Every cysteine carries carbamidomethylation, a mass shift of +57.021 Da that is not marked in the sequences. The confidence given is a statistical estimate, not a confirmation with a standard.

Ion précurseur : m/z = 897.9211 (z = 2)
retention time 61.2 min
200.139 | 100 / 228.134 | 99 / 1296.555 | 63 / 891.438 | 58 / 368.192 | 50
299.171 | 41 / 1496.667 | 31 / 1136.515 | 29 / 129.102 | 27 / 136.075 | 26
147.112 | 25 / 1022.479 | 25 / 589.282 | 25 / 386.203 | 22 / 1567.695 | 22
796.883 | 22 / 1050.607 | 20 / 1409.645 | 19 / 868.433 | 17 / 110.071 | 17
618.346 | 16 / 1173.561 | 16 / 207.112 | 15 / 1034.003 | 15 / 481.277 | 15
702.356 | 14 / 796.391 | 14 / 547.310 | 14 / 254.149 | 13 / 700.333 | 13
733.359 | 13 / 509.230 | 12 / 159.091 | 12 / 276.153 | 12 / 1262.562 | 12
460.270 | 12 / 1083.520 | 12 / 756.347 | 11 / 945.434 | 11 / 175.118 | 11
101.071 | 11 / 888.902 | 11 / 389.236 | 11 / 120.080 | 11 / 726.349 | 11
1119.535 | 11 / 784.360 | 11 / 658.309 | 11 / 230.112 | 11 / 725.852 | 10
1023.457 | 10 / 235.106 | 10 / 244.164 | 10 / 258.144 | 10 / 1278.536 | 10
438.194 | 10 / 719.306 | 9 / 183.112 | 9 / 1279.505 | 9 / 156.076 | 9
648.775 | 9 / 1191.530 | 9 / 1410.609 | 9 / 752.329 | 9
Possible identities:
1. NIASICNMGTN[Deamidated]ASALEK (0.98)
Mods: deamidation on N11 | Chemical formula: C72H123N21O28S2 | Precursor error: -0.6 ppm | Explained intensity: 63% | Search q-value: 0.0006 | Taxon: Homo sapiens | Measured neutral mass: 1793.828 Da | Order not shown by the fragments: N1-I2, G9-T10
Peak labels:
200.139 | 100 a2 / 228.134 | 99 b2 / 1296.555 | 63 y12 / 891.438 | 58 y9 / 368.192 | 50 b4-H2O
299.171 | 41 b3 / 1496.667 | 31 y14 / 1136.515 | 29 y11 / 129.102 | 27 y1-H2O / 136.075 | 26 ?
147.112 | 25 y1 / 1022.479 | 25 y10 / 589.282 | 25 ? / 386.203 | 22 b4 / 1567.695 | 22 y15
796.883 | 22 ? / 1050.607 | 20 ? / 1409.645 | 19 y13 / 868.433 | 17 ? / 110.071 | 17 ?
618.346 | 16 y6 / 1173.561 | 16 ? / 207.112 | 15 ? / 1034.003 | 15 ? / 481.277 | 15 b5-H2O
702.356 | 14 ? / 796.391 | 14 ? / 547.310 | 14 y5 / 254.149 | 13 ? / 700.333 | 13 ?
733.359 | 13 y7 / 509.230 | 12 ? / 159.091 | 12 ? / 276.153 | 12 y2 / 1262.562 | 12 ?
460.270 | 12 y4 / 1083.520 | 12 ? / 756.347 | 11 b7-NH3 / 945.434 | 11 ? / 175.118 | 11 ?
101.071 | 11 ? / 888.902 | 11 p-H2O++ / 389.236 | 11 y3 / 120.080 | 11 ? / 726.349 | 11 ?
1119.535 | 11 ? / 784.360 | 11 y15++ / 658.309 | 11 ? / 230.112 | 11 ASA internal / 725.852 | 10 ?
1023.457 | 10 ? / 235.106 | 10 ? / 244.164 | 10 ? / 258.144 | 10 y2-H2O / 1278.536 | 10 y12-H2O
438.194 | 10 ? / 719.306 | 9 ? / 183.112 | 9 ? / 1279.505 | 9 y12-NH3 / 156.076 | 9 ?
648.775 | 9 y12++ / 1191.530 | 9 ? / 1410.609 | 9 ? / 752.329 | 9 ?

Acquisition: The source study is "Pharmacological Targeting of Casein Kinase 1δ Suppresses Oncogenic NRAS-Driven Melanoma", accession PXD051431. The sample is from Homo sapiens. The study asks how oncogenic NRAS Q61 mutants are stabilised in melanoma and identifies CK1δ and the deubiquitinase USP46 as regulators. Tandem affinity purification coupled to mass spectrometry was used to find interactors of FLAG-S-tagged NRAS Q61R and USP46, compared with an empty vector control, in melanoma cells. Experimental condition: material: cells; treatment: bait: FLAG-S-USP46; extract: tandem affinity purification (anti-FLAG then S-protein). The peptides come from proteins digested with trypsin. How were the spectra acquired? On Q Exactive, using HCD.